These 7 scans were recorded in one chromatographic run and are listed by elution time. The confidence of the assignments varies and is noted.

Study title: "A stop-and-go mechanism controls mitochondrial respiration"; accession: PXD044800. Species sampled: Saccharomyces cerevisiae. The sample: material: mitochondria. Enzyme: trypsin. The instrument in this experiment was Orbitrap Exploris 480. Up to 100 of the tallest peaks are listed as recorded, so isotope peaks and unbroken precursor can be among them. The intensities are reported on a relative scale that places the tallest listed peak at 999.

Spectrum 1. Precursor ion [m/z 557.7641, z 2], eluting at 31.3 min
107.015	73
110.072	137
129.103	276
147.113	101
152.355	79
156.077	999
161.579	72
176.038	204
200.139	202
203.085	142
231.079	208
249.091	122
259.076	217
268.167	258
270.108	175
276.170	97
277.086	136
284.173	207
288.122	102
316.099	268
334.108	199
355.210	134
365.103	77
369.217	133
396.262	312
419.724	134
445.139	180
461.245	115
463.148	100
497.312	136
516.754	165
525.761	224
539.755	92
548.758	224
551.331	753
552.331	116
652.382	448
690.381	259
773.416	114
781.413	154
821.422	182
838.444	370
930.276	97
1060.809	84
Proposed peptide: [+27.9949]-M[+15.9949]TGETPVAKH (prob. 0.90)
PTMs: formylation on the N-terminus and oxidation on M1
Calculated monoisotopic mass: 1113.5125 Da
Intensity explained: 75%
From protein: Citrate/oxoglutarate carrier protein (YHM2, Q04013)
Peak annotations: 156.077 y1+ +H, 284.173 y2+ +K, 355.210 y3+ +A, 551.331 y5+ +PV, 276.170 y5++, 652.382 y6+ +T, 781.413 y7+ +E, 838.444 y8+ +G, 419.724 y8++, 176.038 b1+ +[+27.9949]-M[+15.9949], 277.086 b2+ +T, 334.108 b3+ +G, 463.148 b4+ +E, 821.422 y8-NH3+, 461.245 y9-H2O++, 259.076 b2-H2O+, 270.108 b3-CH4SO+, 316.099 b3-H2O+, 445.139 b4-H2O+, 249.091 a2+, 548.758 p-H2O++, 200.139 internal-AK, 268.167 internal-PVA, 288.122 internal-TGE, 369.217 internal-TPVA, 396.262 internal-PVAK, 110.072 H immonium, 552.331 y5+ 13C

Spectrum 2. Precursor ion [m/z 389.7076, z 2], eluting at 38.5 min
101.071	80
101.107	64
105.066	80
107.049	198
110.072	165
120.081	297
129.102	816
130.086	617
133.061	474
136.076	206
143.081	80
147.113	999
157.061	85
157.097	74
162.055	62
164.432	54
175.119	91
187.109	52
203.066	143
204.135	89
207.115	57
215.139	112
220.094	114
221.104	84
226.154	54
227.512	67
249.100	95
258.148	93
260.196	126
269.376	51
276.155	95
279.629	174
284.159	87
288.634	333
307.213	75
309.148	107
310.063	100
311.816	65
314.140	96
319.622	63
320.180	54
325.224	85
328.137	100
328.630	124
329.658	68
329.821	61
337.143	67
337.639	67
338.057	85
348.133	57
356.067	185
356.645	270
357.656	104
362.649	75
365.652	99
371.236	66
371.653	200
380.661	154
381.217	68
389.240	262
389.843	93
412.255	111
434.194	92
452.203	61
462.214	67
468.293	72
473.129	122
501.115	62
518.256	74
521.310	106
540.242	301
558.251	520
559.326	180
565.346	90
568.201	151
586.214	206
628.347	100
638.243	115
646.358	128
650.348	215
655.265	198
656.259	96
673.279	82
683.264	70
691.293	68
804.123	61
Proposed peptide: KPVSFSN (prob. 0.95)
PTMs: none
Calculated monoisotopic mass: 777.4021 Da
Intensity explained: 15%
From protein: Citrate/oxoglutarate carrier protein (YHM2, Q04013)
Peak annotations: 133.061 y1+ +N, 220.094 y2+ +S, 226.154 b2+ +KP, 325.224 b3+ +V, 412.255 b4+ +S, 559.326 b5+ +F, 646.358 b6+ +S, 203.066 y2-NH3+, 307.213 b3-H2O+, 628.347 b6-H2O+, 101.107 a1+, 120.081 F immonium

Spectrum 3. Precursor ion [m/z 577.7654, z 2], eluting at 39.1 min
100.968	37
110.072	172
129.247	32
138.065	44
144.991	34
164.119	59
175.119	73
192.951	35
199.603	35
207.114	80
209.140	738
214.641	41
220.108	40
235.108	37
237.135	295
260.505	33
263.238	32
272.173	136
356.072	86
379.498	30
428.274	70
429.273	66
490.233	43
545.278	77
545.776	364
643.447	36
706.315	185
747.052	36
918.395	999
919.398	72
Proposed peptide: HVPDSEW[+31.9898]PR (prob. 0.90)
PTMs: dioxidation on W7
Calculated monoisotopic mass: 1153.5152 Da
Intensity explained: 66%
From protein: Cytochrome c oxidase subunit 13, mitochondrial (COX13, P32799)
Peak annotations: 175.119 y1+ +R, 272.173 y2+ +P, 706.315 y5+ +SEW[+31.9898], 918.395 y7+ +PD, 237.135 b2+ +HV, 209.140 a2+, 110.072 H immonium, 919.398 y7+ 13C

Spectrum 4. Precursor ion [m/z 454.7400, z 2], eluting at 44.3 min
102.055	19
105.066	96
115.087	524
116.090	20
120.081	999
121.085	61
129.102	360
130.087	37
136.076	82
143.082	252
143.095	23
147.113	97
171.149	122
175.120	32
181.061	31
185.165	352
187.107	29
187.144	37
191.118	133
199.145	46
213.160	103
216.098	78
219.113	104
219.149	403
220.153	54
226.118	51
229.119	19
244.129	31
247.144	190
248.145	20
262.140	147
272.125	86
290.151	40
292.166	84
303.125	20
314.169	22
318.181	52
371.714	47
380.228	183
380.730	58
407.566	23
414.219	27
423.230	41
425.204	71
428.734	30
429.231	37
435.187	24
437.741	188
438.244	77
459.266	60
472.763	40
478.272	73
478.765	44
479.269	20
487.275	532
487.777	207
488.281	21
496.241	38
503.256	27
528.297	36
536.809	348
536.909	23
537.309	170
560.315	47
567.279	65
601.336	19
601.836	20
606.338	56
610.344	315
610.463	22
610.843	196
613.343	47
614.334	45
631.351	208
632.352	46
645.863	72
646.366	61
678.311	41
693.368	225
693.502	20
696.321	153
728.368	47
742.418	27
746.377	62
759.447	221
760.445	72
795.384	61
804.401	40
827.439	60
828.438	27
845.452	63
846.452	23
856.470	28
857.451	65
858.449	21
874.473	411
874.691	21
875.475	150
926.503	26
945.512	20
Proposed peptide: IVEAAYKD (prob. 0.90)
PTMs: none
Calculated monoisotopic mass: 907.4651 Da
Intensity explained: 11%
From protein: Mitochondrial metalloendopeptidase OMA1 (OMA1, P36163)
Peak annotations: 262.140 y2+ +KD, 425.204 y3+ +Y, 496.241 y4+ +A, 567.279 y5+ +A, 696.321 y6+ +E, 795.384 y7+ +V, 213.160 b2+ +IV, 244.129 y2-H2O+, 678.311 y6-H2O+, 185.165 a2+, 102.055 E immonium, 136.076 Y immonium

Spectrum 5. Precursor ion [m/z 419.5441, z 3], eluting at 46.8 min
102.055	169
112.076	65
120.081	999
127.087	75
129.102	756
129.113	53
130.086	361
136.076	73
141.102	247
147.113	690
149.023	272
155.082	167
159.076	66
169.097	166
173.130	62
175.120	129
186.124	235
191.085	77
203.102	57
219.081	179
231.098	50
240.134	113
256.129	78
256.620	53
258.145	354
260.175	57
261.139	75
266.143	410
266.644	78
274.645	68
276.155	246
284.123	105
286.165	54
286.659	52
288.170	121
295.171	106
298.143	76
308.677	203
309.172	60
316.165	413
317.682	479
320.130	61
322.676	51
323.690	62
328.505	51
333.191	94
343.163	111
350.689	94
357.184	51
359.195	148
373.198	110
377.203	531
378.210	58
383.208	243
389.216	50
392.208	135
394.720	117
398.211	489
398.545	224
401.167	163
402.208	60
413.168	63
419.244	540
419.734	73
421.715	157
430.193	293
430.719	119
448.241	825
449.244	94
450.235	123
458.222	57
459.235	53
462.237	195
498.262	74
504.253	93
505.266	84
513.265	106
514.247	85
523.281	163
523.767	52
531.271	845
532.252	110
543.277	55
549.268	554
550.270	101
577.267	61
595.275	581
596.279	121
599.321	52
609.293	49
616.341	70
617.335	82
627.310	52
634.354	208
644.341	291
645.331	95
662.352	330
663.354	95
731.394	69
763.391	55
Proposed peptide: FK[+57.0215]ESLM[+15.9949]ATEK (prob. 0.55); [+57.0215]-FKESLM[+15.9949]ATEK (prob. 0.20)
Positional isomers that this scan does not fully resolve.
Peak annotations (first sequence): 147.113 y1+ +K, 276.155 y2+ +E, 377.203 y3+ +T, 448.241 y4+ +A, 595.275 y5+ +M[+15.9949], 298.143 y5++, 333.191 b2+ +FK[+57.0215], 462.237 b3+ +E, 549.268 b4+ +S, 662.352 b5+ +L, 129.102 y1-H2O+, 130.086 y1-NH3+, 258.145 y2-H2O+, 359.195 y3-H2O+, 577.267 y5-H2O+, 266.143 y5-CH4SO++, 731.394 y7-CH4SO+, 316.165 b2-NH3+, 644.341 b5-H2O+, 645.331 b5-NH3+, 322.676 b5-H2O++, 634.354 a5+, 398.211 p-CH4SO+++, 191.085 internal-M[+15.9949]A-CO, 203.102 internal-TE-CO, 219.081 internal-M[+15.9949]A, 231.098 internal-TE, 320.130 internal-M[+15.9949]AT, 102.055 E immonium, 120.081 F immonium, 266.644 y5-CH4SO++ 13C, 398.545 p-CH4SO+++ 13C, 449.244 y4+ 13C, 550.270 b4+ 13C, 596.279 y5+ 13C, 663.354 b5+ 13C

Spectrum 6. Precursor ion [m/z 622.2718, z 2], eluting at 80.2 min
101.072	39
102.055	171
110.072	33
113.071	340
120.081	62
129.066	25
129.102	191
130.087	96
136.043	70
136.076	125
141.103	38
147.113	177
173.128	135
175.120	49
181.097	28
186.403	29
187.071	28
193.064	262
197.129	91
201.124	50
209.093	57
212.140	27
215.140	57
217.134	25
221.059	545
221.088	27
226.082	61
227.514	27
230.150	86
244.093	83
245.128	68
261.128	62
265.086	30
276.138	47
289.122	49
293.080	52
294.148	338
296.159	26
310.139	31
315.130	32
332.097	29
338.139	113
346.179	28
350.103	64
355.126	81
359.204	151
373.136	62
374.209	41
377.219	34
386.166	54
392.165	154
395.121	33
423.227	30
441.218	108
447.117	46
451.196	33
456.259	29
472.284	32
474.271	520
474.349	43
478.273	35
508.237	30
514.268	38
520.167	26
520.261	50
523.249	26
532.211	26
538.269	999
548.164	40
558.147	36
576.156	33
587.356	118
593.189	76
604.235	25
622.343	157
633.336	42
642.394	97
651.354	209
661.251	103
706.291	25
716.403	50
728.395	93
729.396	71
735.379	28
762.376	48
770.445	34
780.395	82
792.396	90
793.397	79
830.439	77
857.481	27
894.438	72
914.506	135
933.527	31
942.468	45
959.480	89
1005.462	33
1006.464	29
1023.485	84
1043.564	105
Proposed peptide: GM[+31.9898]ENELPFM[+15.9949]K (prob. 0.85)
PTMs: dioxidation on M2 and oxidation on M9
Calculated monoisotopic mass: 1242.5261 Da
Intensity explained: 56%
From protein: PUP1 protein homolog (YIL077C, P40508)
Peak annotations: 147.113 y1+ +K, 294.148 y2+ +M[+15.9949], 441.218 y3+ +F, 538.269 y4+ +P, 651.354 y5+ +L, 780.395 y6+ +E, 894.438 y7+ +N, 1023.485 y8+ +E, 221.059 b2+ +GM[+31.9898], 350.103 b3+ +E, 593.189 b5+ +NE, 129.102 y1-H2O+, 130.087 y1-NH3+, 230.150 y2-CH4SO+, 276.138 y2-H2O+, 377.219 y3-CH4SO+, 474.271 y4-CH4SO+, 520.261 y4-H2O+, 587.356 y5-CH4SO+, 716.403 y6-CH4SO+, 830.439 y7-CH4SO+, 959.480 y8-CH4SO+, 1005.462 y8-H2O+, 447.117 b4-NH3+, 576.156 b5-NH3+, 193.064 a2+, 355.126 internal-ENE-H2O, 373.136 internal-ENE, 392.165 internal-PFM[+15.9949], 102.055 E immonium, 120.081 F immonium, 1006.464 y8-H2O+ 13C

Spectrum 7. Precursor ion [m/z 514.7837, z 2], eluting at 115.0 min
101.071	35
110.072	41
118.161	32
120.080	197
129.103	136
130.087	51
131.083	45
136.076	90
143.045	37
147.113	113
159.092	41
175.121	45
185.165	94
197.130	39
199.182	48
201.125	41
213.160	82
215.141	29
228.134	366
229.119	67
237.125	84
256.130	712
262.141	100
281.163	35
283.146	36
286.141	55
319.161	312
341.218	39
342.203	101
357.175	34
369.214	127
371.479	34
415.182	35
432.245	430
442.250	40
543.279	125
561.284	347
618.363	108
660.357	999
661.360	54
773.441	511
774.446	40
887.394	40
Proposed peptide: [+27.9949]-GGLIVELGDK (prob. 0.85)
PTMs: formylation on the N-terminus
Calculated monoisotopic mass: 1027.5550 Da
Intensity explained: 83%
From protein: ATP synthase subunit 5, mitochondrial (ATP5, P09457)
Peak annotations: 147.113 y1+ +K, 262.141 y2+ +D, 319.161 y3+ +G, 432.245 y4+ +L, 561.284 y5+ +E, 660.357 y6+ +V, 773.441 y7+ +I, 143.045 b2+ +[+27.9949]-GG, 256.130 b3+ +L, 369.214 b4+ +I, 129.103 y1-H2O+, 130.087 y1-NH3+, 543.279 y5-H2O+, 228.134 a3+, 341.218 a4+, 185.165 internal-IV-CO, 201.125 internal-VE-CO, 213.160 internal-IV, 229.119 internal-VE, 286.141 internal-LGD, 342.203 internal-IVE, 415.182 internal-ELGD, 661.360 y6+ 13C, 774.446 y7+ 13C